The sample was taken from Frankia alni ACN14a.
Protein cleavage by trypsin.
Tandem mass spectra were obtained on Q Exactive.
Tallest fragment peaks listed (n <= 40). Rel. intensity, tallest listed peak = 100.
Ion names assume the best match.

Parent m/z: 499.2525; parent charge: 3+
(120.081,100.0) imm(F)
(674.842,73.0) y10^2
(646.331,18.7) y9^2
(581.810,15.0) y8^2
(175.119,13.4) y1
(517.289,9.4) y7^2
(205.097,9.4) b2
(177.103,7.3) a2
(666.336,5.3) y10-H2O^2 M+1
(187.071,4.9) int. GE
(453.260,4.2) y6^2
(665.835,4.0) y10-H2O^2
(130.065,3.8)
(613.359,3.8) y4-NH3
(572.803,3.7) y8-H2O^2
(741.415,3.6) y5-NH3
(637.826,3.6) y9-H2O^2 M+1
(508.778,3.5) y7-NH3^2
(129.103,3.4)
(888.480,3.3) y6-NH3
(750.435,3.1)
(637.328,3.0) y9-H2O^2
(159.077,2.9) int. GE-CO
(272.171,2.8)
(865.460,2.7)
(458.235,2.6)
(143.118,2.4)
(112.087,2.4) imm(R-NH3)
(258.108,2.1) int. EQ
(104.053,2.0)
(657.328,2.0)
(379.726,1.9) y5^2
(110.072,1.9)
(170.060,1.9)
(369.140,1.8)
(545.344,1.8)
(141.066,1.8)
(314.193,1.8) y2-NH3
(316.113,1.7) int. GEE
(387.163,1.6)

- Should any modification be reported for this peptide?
  No modification to report.

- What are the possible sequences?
  1. FGEEQFQLWRR (prob. 99%)

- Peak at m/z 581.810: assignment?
  Assignment for m/z 581.810: y8^2, i.e. the last 8 residues (EQFQLWRR), charge 2+.

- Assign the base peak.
  m/z 120.081 is due to imm(F), that is, the immonium ion of phenylalanine.

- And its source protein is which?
  2,3-bisphosphoglycerate-dependent phosphoglycerate mutase (gpmA, Q0RS35), residues 105 to 115.

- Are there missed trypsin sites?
  Yes, 1: after R10.